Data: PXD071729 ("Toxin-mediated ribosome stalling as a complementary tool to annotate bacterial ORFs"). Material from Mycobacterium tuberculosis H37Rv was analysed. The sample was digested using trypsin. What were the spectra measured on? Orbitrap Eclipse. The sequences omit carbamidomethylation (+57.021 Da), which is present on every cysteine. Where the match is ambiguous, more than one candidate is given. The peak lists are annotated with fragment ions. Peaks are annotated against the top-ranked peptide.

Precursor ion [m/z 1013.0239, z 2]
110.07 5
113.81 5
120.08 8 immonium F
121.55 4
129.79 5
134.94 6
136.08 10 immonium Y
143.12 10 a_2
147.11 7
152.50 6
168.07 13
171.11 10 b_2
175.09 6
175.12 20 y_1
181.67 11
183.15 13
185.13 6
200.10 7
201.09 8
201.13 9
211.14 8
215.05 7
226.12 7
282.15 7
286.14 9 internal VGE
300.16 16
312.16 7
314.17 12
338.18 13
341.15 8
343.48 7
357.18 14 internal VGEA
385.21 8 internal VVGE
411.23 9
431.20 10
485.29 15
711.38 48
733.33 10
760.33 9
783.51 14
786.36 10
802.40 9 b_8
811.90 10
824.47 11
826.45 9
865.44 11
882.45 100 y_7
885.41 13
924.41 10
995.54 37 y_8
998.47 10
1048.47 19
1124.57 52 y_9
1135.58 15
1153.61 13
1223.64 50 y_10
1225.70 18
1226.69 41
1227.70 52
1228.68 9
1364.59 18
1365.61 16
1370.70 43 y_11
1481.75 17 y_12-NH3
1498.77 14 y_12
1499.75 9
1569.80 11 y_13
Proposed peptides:
* AVVGEAQFVELPTYAFQR (almost certain)
Modifications: none; Formula: C94H141N23O27; Share of listed intensity explained: 41%; Backbone bonds with an ion: 9 of 17; Protein: Mycoketide-CoA synthase (pks12, I6XD69); Taxon: Mycobacterium tuberculosis; Precursor neutral mass: 2024.033 Da; Stretches of unproven order: A1-V2, V3-E5, P12-Q17